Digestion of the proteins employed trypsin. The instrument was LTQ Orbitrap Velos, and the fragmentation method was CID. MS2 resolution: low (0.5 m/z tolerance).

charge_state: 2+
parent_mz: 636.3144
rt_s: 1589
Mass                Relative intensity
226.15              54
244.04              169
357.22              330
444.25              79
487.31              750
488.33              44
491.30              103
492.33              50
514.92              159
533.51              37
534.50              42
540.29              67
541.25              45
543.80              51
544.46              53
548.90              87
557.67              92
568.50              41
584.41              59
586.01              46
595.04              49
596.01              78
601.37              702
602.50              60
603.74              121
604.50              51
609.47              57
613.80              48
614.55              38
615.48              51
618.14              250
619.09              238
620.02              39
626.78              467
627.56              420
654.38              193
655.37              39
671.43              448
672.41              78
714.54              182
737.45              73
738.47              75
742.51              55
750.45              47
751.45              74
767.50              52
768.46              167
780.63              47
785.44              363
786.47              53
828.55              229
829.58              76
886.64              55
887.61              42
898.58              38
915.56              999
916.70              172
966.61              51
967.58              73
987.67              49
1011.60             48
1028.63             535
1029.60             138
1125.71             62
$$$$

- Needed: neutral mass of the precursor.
  The expression (m/z − 1.00728) × 2 evaluates to 1270.614 Da.

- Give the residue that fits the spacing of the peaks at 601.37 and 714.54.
  A residue mass of 113.08, that of leucine or isoleucine (L/I), matches the observed gap of 113.17.

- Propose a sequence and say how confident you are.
  NEISNLNPNEK (confidence 0.99)

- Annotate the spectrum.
  b(2)-H2O+: 226.15
b(2)+: 244.04
b(3)+: 357.22
b(4)+: 444.25
y(4)+: 487.31
y(4)+ iso1: 488.33
y(9)++: 514.92
b(5)-H2O+: 540.29
y(5)-NH3+: 584.41
y(5)+: 601.37
y(5)+ iso1: 602.50
b(6)-NH3+: 654.38
b(6)-NH3+ iso1: 655.37
b(6)+: 671.43
b(6)+ iso1: 672.41
y(6)+: 714.54
b(7)-H2O+: 767.50
b(7)-NH3+: 768.46
b(7)+: 785.44
b(7)+ iso1: 786.47
y(7)+: 828.55
y(7)+ iso1: 829.58
y(8)-NH3+: 898.58
y(8)+: 915.56
y(8)+ iso1: 916.70
y(9)-NH3+: 1011.60
y(9)+: 1028.63
y(9)+ iso1: 1029.60
b(10)+: 1125.71

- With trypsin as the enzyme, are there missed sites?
  There are none.

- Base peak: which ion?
  The peak at m/z 915.56 belongs to y(8)+, i.e. the last 8 residues (SNLNPNEK), charge 1+.

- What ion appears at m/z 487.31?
  The peak at m/z 487.31 is y(4)+: the last 4 residues (PNEK), charge 1+.